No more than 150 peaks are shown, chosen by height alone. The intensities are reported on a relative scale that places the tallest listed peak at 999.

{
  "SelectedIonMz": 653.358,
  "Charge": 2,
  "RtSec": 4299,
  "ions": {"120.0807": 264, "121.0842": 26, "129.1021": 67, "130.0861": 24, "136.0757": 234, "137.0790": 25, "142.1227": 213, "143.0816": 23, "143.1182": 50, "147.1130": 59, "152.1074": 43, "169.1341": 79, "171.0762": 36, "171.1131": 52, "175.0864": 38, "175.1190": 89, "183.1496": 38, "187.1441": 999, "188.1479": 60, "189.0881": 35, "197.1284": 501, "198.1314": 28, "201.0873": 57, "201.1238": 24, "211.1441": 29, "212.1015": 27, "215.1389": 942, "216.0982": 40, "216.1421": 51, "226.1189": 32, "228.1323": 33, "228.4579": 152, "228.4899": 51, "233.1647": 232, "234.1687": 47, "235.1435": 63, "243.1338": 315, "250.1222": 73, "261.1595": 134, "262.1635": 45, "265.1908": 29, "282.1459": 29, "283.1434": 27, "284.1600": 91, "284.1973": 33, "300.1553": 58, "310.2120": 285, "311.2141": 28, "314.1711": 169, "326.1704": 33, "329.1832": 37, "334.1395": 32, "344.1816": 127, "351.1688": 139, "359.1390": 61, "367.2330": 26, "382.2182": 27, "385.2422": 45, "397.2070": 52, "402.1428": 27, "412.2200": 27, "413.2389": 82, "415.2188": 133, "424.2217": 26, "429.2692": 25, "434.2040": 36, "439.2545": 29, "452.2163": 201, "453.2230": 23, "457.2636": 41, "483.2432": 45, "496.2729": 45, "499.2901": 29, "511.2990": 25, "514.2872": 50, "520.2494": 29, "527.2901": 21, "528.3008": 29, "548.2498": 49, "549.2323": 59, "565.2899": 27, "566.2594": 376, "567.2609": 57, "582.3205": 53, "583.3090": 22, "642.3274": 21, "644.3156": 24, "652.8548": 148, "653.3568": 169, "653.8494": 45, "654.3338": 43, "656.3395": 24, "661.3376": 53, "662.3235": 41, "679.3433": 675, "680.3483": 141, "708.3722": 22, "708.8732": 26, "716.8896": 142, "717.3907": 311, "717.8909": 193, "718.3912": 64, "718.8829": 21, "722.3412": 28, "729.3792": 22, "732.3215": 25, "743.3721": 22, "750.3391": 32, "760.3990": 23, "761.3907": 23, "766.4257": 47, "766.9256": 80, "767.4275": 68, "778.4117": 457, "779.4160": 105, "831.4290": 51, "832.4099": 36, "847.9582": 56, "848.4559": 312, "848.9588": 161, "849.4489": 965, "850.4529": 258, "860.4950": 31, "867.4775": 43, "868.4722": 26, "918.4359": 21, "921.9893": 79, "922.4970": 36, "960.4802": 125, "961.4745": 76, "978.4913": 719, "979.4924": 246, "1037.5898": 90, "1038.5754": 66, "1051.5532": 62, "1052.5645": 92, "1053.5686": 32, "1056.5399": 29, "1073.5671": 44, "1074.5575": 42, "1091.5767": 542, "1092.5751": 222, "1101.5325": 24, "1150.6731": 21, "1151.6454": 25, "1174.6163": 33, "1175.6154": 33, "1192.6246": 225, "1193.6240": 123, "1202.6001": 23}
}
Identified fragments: y1-H2O (129.10); y1-NH3 (130.09); AV-CO internal (143.12); y1 (147.11); AV internal (171.11); a2 (187.14); a2 iso1 (188.15); b2-H2O (197.13); b2-H2O iso1 (198.13); EA internal (201.09); b2 (215.14); NT internal (216.10); b2 iso1 (216.14); LN internal (228.13); LE internal (243.13); y2 (250.12); EAV-H2O internal (282.15); AVL internal (284.20); EAV internal (300.16); b3-H2O (310.21); b3-H2O iso1 (311.21); LEA internal (314.17); TLE-H2O internal (326.17); LNT internal (329.18); y3-NH3 (334.14); TLE internal (344.18); y3 (351.17); LEAV internal (413.24); TLEA internal (415.22); a4 (429.27); y4-H2O (434.20); b4-H2O (439.25); y4 (452.22); y4 iso1 (453.22); b4 (457.26); b5 (528.30); y5-H2O (548.25); y5-NH3 (549.23); y5 (566.26); y5 iso1 (567.26); prec^2 (653.36); y6-H2O (661.34); y6-NH3 (662.32); y6 (679.34); y6 iso1 (680.35); y7-H2O (760.40); y7-NH3 (761.39); y7 (778.41); y7 iso1 (779.42); y8 (849.45); y8 iso1 (850.45); y9-H2O (960.48); y9 (978.49); y9 iso1 (979.49); b10-H2O (1038.58); y10-H2O (1073.57); y10-NH3 (1074.56); y10 (1091.58); y10 iso1 (1092.58); y11-H2O (1174.62); y11-H2O iso1 (1175.62); y11 (1192.62); y11 iso1 (1193.62)
Rank 1: ITLEAVLNTTCK [99%]
Modified residues: none
Molecular formula: C56H100N14O19S
Calculated monoisotopic mass: 1304.7010 Da
Bond coverage: 11 of 11
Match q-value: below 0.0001
Organism: Homo sapiens

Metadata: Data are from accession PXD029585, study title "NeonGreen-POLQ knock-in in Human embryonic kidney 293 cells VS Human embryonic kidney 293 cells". The sample derives from Homo sapiens. Experimental condition: strain: HEK-293T; material: nuclear extract; extract: mNeonGreen-Trap immunoprecipitation. The protease here was trypsin. The spectra come from Orbitrap Exploris 480, and fragmentation was by HCD.